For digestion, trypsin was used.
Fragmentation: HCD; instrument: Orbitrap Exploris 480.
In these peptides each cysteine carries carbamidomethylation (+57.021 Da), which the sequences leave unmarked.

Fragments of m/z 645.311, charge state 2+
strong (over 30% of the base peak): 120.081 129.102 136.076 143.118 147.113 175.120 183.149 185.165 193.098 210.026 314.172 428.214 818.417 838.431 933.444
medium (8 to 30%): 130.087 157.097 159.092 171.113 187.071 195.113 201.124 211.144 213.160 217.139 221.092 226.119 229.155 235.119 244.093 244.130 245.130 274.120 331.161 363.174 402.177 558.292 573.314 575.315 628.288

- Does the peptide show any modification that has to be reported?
  Modifications to report: none.

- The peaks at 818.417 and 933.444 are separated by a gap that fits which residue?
  Difference 115.027, in line with aspartate (D) (residue mass 115.027).

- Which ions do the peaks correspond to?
  175.120 y1+ +R
575.315 y5+
818.417 y7+ +GW
933.444 y8+ +D
187.071 b2+ +GE
244.093 b3+ +G
558.292 y5-NH3+
159.092 imm(W)

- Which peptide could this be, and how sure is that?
  GEGIDGWATEVR [99%]

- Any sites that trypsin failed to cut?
  It has none.